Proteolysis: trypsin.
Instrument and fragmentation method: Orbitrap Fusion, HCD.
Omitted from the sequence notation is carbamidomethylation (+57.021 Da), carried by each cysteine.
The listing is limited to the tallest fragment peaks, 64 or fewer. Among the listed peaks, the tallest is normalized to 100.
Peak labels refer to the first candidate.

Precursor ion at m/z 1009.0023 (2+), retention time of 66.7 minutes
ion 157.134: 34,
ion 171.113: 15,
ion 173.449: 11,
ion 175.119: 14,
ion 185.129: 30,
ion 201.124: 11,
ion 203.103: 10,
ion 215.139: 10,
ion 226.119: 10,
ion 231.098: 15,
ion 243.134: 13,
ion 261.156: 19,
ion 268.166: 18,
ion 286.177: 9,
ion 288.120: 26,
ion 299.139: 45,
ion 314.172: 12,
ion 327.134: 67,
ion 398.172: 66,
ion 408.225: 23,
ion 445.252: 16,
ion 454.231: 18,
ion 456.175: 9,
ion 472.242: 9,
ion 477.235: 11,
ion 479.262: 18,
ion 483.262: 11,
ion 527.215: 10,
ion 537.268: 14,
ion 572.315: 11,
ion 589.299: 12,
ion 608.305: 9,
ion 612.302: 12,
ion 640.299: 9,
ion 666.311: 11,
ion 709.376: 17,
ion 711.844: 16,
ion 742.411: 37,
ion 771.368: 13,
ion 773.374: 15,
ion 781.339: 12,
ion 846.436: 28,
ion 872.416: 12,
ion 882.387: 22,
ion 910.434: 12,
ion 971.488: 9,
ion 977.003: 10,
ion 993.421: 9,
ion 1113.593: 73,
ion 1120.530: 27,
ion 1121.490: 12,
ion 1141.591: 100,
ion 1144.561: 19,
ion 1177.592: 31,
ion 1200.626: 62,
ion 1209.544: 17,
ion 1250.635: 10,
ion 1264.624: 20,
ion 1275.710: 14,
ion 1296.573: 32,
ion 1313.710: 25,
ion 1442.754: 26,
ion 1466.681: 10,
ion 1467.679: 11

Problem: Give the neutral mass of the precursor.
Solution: 2015.990 Da, i.e. (m/z − 1.00728) × 2.

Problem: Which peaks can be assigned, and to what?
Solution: 175.119: y1+ +R; 773.374: y7+; 910.434: y8+ +H; 1177.592: y11+ +PAV; 589.299: y11++; 1264.624: y12+ +S; 327.134: b2+ +YY; 398.172: b3+ +A; 640.299: b5+ +IE; 872.416: b16++; 572.315: y6-CH4SO+; 709.376: y7-CH4SO+; 846.436: y8-CH4SO+; 1113.593: y11-CH4SO+; 1200.626: y12-CH4SO+; 1313.710: y13-CH4SO+; 1442.754: y14-CH4SO+; 299.139: a2+; 612.302: a5+; 977.003: p-CH4SO++; 268.166: int PAV; 314.172: int AIE; 477.235: int YAIE

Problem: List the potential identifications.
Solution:
- YYAIEISPAVHHTM[Oxidation]GGVR (confidence 0.99)

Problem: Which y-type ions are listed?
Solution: y1, y7, y8, y11 and y12.

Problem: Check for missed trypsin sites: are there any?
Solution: The peptide contains none.

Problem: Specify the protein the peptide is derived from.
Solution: Urocanate reductase (HMPREF0397_1462, D5RE27), residues 499 to 516.